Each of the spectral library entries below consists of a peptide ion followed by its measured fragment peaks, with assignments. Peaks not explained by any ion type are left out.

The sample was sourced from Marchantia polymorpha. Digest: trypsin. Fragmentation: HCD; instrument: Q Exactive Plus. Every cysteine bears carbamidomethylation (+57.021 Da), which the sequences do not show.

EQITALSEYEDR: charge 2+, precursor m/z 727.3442
102.055: I = 0.094 "a1"
175.119: I = 0.249 "y1"
187.144: I = 0.046 "IT-28 internal"
197.128: I = 0.049 "IT-18 internal"
215.139: I = 0.091 "IT internal"
230.113: I = 0.055 "a2"
240.097: I = 0.524 "b2-18"
241.081: I = 0.101 "b2-17"
258.108: I = 0.727 "b2"
290.145: I = 0.131 "y2"
353.181: I = 0.169 "b3-18"
371.193: I = 0.100 "b3"
419.188: I = 0.086 "y3"
454.228: I = 0.197 "b4-18"
525.267: I = 0.118 "b5-18"
543.278: I = 0.050 "b5"
582.250: I = 0.220 "y4"
711.294: I = 0.151 "y5"
798.325: I = 0.846 "y6"
911.408: I = 0.662 "y7"
982.445: I = 0.558 "y8"
1083.492: I = 1.000 "y9"
1196.577: I = 0.560 "y10"
Confidence in the match: 99%